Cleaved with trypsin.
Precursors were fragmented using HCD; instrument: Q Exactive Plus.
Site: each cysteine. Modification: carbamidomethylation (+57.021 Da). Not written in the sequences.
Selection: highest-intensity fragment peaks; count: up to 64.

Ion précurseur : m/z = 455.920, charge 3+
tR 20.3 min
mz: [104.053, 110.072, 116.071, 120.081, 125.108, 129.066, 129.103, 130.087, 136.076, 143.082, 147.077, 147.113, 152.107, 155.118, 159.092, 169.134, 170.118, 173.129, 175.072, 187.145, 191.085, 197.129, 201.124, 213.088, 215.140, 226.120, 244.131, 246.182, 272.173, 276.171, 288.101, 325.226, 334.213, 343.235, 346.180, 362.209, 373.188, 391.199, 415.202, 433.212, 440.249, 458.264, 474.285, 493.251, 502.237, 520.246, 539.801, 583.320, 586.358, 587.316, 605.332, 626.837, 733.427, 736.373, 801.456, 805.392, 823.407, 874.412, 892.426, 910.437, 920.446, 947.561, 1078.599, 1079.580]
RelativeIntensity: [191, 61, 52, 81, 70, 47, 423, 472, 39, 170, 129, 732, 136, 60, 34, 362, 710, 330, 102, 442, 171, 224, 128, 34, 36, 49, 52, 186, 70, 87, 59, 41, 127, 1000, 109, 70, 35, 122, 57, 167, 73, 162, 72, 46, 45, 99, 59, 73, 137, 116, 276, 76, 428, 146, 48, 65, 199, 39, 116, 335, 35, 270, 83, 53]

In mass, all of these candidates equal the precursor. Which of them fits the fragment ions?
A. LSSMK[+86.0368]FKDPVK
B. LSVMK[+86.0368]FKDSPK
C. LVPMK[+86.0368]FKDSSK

Option A, LSSMK[+86.0368]FKDPVK. b and y ions matched to peaks: 13 for A, 4 for B and 2 for C.

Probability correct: 90%
Peak annotations:
imm M 104.053
imm F 120.081
y1-18 129.103
y1-17 130.087
internal-SS-28 147.077
y1 147.113
internal-PV-28 169.134
a2 173.129
internal-SS 175.072
internal-PV 197.129
b2 201.124
internal-DP 213.088
internal-KD 244.131
y2 246.182
internal-FK 276.171
y3-18 325.226
internal-K[+86.0368]F-28 334.213
y3 343.235
internal-MK[+86.0368] 346.180
internal-K[+86.0368]F 362.209
internal-FKD 391.199
internal-SMK[+86.0368]-18 415.202
internal-SMK[+86.0368] 433.212
y4-18 440.249
y4 458.264
y7^2 474.285
internal-MK[+86.0368]F 493.251
internal-SSMK[+86.0368] 520.246
y8^2 539.801
y9^2 583.320
y5 586.358
internal-K[+86.0368]FKD 605.332
y10^2 626.837
y6 733.427
y7 947.561
y8 1078.599